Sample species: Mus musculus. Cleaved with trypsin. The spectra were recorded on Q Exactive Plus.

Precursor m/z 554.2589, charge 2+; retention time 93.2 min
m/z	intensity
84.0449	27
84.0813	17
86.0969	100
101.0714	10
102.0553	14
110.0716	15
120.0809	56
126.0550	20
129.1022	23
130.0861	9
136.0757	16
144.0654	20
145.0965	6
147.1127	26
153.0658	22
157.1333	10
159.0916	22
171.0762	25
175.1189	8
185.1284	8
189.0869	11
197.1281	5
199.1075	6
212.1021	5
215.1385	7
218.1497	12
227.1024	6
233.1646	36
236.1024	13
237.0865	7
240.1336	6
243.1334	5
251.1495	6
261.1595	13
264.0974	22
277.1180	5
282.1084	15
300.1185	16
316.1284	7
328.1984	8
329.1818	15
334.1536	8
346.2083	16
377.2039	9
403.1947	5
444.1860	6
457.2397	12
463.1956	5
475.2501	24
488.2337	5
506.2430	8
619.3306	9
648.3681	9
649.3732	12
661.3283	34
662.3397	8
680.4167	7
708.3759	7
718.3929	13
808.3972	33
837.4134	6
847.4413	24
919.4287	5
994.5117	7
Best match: (+42.01)-EQFWEQAK 0.90
Calculated monoisotopic mass: 1106.5033 Da
Precursor mass error: -0.0 ppm
Matched intensity: 45%
Bonds covered: 6 of 7
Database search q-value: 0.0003
Protein: Drebrin (Dbn1, Q9QXS6)
Location: 178-185
Species: Mus musculus
Residues the ladder does not order: E1-Q2
Explained peaks:
imm. E-H2O	84.0449
imm. K-NH3	84.0813
imm. Q	101.0714
imm. E	102.0553
imm. F	120.0809
y1-H2O	129.1022
y1-NH3	130.0861
a1	144.0654
y1	147.1127
imm. W	159.0916
y2	218.1497
b2-H2O	282.1084
b2	300.1185
y3-H2O	328.1984
y3-NH3	329.1818
y3	346.2083
internal WEQ	444.1860
y4-H2O	457.2397
internal FWE	463.1956
y4	475.2501
y5	661.3283
y6	808.3972
y7-NH3	919.4287